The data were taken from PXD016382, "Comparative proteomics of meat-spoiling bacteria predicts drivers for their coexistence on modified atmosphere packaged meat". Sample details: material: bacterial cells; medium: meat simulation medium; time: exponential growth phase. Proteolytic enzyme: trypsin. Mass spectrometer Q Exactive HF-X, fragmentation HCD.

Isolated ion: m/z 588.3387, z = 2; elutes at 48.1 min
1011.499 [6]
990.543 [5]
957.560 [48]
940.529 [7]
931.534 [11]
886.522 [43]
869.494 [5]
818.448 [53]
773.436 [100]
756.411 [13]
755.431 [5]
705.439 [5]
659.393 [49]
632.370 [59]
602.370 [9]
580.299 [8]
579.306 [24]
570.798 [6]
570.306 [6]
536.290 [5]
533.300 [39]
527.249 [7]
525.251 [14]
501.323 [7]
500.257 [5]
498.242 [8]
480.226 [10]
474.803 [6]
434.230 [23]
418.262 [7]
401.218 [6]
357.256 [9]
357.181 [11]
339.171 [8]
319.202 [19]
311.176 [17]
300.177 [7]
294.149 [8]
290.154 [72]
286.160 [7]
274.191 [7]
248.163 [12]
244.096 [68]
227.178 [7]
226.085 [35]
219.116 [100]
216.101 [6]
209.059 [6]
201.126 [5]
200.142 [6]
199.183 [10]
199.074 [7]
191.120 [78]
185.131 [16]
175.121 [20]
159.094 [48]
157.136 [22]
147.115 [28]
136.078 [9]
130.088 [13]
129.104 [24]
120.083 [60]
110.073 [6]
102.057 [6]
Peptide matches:
1) AFALNGTNLVR	confident
PTMs: none | Elemental formula: C52H86N16O15 | Calculated mass: 1174.6459 Da | Precursor error: +14.4 ppm | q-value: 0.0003 | Precursor neutral mass: 1174.663 Da | Residues whose order the peaks leave open: A1-F2, N8-L9
Peak identities: b2+ at 219.12, y7+ at 773.44, a2+ at 191.12, b3+ at 290.15, imm(F) at 120.08, y6+ at 659.39, y9+ at 957.56, y8+ at 886.52, AL-CO internal at 157.14, y1+ at 175.12, AL internal at 185.13, y7-NH3+ at 756.41, y5+ at 602.37, y2+ at 274.19, y4+ at 501.32, y9-NH3+ at 940.53, TN internal at 216.10, y8-NH3+ at 869.49, y7-H2O+ at 755.43, b5-NH3+ at 500.26